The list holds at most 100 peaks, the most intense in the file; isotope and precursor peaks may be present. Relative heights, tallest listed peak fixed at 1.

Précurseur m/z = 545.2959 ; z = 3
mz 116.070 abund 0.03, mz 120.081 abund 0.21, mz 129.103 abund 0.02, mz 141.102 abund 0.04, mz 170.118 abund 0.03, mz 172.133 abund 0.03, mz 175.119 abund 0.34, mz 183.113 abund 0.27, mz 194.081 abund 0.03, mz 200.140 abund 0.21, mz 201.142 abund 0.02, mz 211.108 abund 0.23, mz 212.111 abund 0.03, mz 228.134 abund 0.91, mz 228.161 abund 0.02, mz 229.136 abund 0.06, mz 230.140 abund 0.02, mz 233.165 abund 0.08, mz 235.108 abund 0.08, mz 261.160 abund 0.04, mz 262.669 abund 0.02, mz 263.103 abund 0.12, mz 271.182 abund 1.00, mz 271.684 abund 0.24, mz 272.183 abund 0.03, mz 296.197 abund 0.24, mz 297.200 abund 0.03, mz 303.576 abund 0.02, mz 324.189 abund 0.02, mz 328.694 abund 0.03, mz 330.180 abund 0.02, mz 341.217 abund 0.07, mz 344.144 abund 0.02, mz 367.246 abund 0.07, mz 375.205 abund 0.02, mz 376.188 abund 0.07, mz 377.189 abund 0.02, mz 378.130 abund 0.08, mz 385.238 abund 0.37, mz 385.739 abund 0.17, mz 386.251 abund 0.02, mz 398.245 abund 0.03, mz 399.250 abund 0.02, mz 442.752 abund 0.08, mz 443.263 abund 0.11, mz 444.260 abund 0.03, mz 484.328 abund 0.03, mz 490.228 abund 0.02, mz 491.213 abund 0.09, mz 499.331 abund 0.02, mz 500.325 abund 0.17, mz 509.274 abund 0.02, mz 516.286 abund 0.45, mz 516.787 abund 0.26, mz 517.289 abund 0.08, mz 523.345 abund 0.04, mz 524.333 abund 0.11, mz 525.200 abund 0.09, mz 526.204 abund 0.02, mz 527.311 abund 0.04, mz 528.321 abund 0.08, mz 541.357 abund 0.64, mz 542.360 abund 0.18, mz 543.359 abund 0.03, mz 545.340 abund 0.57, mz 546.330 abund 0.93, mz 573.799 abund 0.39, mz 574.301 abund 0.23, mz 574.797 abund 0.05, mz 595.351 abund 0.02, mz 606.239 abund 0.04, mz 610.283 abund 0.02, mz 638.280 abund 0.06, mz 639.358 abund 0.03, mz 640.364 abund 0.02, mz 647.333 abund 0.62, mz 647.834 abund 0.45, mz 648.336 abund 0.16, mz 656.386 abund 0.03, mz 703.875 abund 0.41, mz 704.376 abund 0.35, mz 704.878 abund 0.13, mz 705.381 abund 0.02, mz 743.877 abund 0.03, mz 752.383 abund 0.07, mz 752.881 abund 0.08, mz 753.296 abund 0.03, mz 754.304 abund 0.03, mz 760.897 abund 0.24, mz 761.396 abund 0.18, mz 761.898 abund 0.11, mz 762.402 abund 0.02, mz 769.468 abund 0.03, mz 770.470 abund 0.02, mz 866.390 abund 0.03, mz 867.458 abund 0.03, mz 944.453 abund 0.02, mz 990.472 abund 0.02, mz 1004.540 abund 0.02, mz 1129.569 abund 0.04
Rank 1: LNIFDFDIDPLRR (0.99)
Modifications: none
Molecular formula: C75H116N20O21
Calculated mass: 1632.8624 Da
Error: +2.1 ppm
Bonds covered: 10 of 12
Measured neutral mass: 1632.866 Da
Assignments: 120.08: immonium F, 175.12: y1+, 200.14: a2+, 201.14: a2+ M+1, 211.11: b2-NH3+, 212.11: b2-NH3+ M+1, 228.13: b2+, 229.14: b2+ M+1, 230.14: b2+ M+2, 233.17: internal-IF-CO, 235.11: internal-FD-CO, 261.16: internal-IF, 262.67: y4-NH3++, 263.10: internal-FD, 271.18: y4++, 271.68: y4++ M+1, 272.18: y4++ M+2, 324.19: b3-NH3+, 328.69: y5++, 341.22: b3+, 344.14: internal-DID, 367.25: internal-PLR, 375.21: internal-NIF, 376.19: internal-IFD, 377.19: internal-IFD M+1, 378.13: internal-DFD, 385.24: y6++, 385.74: y6++ M+1, 442.75: y7++, 490.23: internal-NIFD, 491.21: internal-DFDI, 516.29: y8++, 516.79: y8++ M+1, 517.29: y8++ M+2, 523.35: y4-H2O+, 524.33: y4-NH3+, 525.20: internal-FDFD, 526.20: internal-FDFD M+1, 541.36: y4+, 542.36: y4+ M+1, 543.36: y4+ M+2, 573.80: y9++, 574.30: y9++ M+1, 574.80: y9++ M+2, 639.36: y5-NH3+, 640.36: y5-NH3+ M+1, 647.33: y10++, 647.83: y10++ M+1, 648.34: y10++ M+2, 656.39: y5+, 703.88: y11++, 704.38: y11++ M+1, 704.88: y11++ M+2, 705.38: y11++ M+3, 752.38: y12-NH3++, 752.88: y12-NH3++ M+1, 760.90: y12++, 761.40: y12++ M+1, 761.90: y12++ M+2, 762.40: y12++ M+3, 769.47: y6+, 770.47: y6+ M+1, 1129.57: y9-NH3+

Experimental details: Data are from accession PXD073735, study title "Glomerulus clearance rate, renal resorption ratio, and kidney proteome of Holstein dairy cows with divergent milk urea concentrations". The biological material was derived from Bos taurus. Recorded for this sample: strain: German Holstein; material: kidney cortex and medulla; medium: total mixed ration, 15% crude protein. The digesting enzyme was trypsin. The peptides were measured on Q Exactive HF.